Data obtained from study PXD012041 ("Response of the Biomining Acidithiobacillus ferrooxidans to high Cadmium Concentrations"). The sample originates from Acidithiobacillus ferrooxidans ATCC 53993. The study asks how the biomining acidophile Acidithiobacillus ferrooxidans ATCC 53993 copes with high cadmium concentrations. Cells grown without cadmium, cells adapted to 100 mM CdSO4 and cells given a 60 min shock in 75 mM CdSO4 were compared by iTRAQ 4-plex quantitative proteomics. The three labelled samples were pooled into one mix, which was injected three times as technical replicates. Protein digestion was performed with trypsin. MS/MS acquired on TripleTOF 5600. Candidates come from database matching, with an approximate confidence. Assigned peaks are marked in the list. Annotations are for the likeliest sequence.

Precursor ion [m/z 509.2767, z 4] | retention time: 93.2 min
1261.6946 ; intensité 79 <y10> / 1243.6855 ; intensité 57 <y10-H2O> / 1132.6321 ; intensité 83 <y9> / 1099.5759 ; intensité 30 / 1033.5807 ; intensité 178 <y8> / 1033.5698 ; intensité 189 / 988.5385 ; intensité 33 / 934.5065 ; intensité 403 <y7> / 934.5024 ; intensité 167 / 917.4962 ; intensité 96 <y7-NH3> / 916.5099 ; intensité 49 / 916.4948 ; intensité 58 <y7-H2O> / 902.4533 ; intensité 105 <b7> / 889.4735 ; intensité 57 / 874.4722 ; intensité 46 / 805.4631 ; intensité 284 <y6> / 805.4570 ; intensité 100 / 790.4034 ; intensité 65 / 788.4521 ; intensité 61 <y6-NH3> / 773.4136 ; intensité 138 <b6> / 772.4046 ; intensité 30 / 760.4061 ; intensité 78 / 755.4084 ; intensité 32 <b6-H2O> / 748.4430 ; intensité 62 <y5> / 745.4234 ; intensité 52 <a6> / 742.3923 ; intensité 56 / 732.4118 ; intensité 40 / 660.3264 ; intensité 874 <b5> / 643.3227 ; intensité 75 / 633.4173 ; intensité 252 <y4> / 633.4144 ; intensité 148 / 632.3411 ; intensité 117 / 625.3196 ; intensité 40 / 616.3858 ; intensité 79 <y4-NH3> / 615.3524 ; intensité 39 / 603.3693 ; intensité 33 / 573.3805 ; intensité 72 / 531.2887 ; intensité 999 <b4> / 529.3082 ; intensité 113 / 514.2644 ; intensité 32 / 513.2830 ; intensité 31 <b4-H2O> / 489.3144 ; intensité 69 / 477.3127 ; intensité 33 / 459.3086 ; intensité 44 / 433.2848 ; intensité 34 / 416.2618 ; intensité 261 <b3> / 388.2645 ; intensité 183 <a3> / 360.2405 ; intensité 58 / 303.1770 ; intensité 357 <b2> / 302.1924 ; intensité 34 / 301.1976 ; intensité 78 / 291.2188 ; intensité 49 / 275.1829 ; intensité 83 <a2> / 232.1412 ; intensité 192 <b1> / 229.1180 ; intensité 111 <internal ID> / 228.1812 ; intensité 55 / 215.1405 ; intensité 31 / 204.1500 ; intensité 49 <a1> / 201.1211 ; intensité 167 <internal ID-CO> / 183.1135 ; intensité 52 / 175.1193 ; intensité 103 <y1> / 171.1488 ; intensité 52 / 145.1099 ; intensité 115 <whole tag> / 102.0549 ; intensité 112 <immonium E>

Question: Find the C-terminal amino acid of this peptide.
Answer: That is arginine (R).

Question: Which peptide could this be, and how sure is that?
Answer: [+144.1021]-SAIDEIEVVEGDSK[+144.1021]VR (prob. 99%)